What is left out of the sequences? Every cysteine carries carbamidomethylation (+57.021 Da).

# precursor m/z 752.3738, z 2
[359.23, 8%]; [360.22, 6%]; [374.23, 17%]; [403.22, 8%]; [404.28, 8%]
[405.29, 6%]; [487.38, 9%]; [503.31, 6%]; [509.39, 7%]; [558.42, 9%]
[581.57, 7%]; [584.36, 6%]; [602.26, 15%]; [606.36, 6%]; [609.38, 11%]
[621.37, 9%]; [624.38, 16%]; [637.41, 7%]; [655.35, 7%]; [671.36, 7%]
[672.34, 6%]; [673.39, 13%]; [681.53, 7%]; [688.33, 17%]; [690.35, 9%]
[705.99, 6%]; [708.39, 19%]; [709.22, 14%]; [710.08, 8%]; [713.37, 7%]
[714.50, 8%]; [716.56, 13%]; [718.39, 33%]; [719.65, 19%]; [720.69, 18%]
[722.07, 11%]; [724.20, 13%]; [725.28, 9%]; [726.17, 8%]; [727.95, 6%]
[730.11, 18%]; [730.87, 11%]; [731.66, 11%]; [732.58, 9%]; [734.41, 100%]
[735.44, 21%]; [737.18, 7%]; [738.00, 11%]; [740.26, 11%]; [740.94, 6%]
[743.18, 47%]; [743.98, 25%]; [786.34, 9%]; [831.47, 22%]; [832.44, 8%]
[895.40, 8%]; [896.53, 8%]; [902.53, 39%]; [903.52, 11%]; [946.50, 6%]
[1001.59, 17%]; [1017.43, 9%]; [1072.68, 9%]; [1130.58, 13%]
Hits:
  SPSCAVALCAIAQR - 99%
Elemental formula: C61H106N20O20S2
Theoretical neutral mass: 1502.7334 Da
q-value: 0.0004
Observed mass: 1502.733 Da
Ions assigned: y3 = 374.23, y4 = 487.38, b5 = 503.31, y5 = 558.42, b6-H2O = 584.36, b6 = 602.26, b7-H2O = 655.35, b7 = 673.39, y6 = 718.39, p-H2O++ = 743.18, b8 = 786.34, y7 = 831.47, y7 M+1 = 832.44, y8 = 902.53, y8 M+1 = 903.52, b9 = 946.50, y9 = 1001.59, b10 = 1017.43, y10 = 1072.68, b11 = 1130.58

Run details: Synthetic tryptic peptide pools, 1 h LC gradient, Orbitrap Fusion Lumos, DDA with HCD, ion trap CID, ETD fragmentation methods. Experimental condition: run type: standard; material: synthetic tryptic peptide pool. These are CID spectra. Low-resolution MS/MS; allow 0.5 m/z on fragment masses. Source: synthetic peptides.